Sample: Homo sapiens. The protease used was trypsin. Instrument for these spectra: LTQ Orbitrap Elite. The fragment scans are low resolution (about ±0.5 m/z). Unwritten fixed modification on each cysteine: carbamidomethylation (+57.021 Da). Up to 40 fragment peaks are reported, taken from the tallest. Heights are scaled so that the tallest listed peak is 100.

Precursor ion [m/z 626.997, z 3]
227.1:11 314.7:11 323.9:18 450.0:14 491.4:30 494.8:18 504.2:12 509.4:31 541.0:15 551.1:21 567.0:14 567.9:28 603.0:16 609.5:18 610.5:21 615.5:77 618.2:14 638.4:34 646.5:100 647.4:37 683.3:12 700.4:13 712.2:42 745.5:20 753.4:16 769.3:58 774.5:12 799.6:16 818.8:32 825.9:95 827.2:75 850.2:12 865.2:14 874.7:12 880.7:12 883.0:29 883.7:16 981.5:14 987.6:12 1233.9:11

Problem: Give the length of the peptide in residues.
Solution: It contains 18 residues.

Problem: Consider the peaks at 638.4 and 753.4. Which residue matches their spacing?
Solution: Peak-to-peak difference 115.0; matches aspartate (D), residue mass 115.0.

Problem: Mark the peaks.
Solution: 638.4 y6, 753.4 y7, 981.5 y9, 491.4 y9++, 541.0 y10++, 683.3 y13++, 827.2 y16++, 883.7 y17++, 227.1 b2, 700.4 b7, 799.6 b8, 450.0 b9++, 865.2 b17++, 874.7 y17-H2O++, 880.7 b9-H2O

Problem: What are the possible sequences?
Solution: {"LITSVADVVNNDPM(ox)VGSK(+4)": "secure"}

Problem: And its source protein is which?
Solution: Glycogen phosphorylase, liver form (PYGL, P06737), residues 623 to 640.

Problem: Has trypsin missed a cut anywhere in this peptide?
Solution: None.

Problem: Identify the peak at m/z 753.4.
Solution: mz=753.4; ion=y7; description=the last 7 residues (DPMVGSK), charge 1+